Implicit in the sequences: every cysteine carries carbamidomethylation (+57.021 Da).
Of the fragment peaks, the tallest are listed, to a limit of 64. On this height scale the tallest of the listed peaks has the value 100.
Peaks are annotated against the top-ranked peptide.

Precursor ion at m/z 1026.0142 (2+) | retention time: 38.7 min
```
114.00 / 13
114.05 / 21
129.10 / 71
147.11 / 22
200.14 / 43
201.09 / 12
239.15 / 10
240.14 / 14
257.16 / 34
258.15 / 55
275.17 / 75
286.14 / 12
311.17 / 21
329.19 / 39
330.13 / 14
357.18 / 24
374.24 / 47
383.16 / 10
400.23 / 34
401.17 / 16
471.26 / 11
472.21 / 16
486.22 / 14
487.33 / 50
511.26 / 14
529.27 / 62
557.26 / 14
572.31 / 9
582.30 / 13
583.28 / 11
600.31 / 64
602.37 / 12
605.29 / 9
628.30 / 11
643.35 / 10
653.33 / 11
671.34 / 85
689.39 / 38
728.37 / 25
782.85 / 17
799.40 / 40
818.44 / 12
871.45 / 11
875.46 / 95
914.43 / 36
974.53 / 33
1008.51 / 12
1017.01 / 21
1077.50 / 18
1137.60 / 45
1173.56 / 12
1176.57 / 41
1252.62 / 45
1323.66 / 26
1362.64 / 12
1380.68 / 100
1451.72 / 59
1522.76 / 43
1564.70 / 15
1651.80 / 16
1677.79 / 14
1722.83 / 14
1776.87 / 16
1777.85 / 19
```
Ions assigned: y1 at 147.11, y2 at 275.17, y3 at 374.24, y4 at 487.33, y6 at 689.39, y7 at 818.44, y8 at 875.46, y9 at 974.53, y10 at 1137.60, y11 at 1252.62, y12 at 1323.66, y13 at 1380.68, y14 at 1451.72, y15 at 1522.76, y16 at 1651.80, y17 at 1722.83, b2 at 200.14, b3 at 329.19, b4 at 400.23, b5 at 529.27, b6 at 600.31, b7 at 671.34, b8 at 728.37, b9 at 799.40, b10 at 914.43, b11 at 1077.50, b12 at 1176.57, b14 at 1362.64, b16 at 1564.70, b16++ at 782.85, b17 at 1677.79, b18 at 1776.87, y1-H2O at 129.10, y2-H2O at 257.16, y2-NH3 at 258.15, b3-H2O at 311.17, b5-H2O at 511.26, b6-H2O at 582.30, b6-NH3 at 583.28, b7-H2O at 653.33, a6 at 572.31, a7 at 643.35, precursor-H2O++ at 1017.01, internal EA at 201.09, internal VGE at 286.14, internal EAE at 330.13, internal EAEA at 401.17
Possible peptides:
#1 AKEAEAAGADYVGESDLVQK (prob. 99%)
Modifications: none | Elemental formula: C87H139N23O34 | Calculated monoisotopic mass: 2049.9855 Da | Mass error: +13.8 ppm | Intensity explained: 87% | Bonds covered: 17 of 19 | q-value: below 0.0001 | Precursor neutral mass: 2050.014 Da | Residues whose order the peaks leave open: A1-K2, S15-D16

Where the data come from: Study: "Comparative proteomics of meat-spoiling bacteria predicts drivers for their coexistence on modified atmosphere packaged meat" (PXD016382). Sample details: material: bacterial cells; medium: meat simulation medium; time: exponential growth phase. Digestion protease: trypsin. Peptides were fragmented with HCD and the spectra were recorded on Q Exactive HF-X.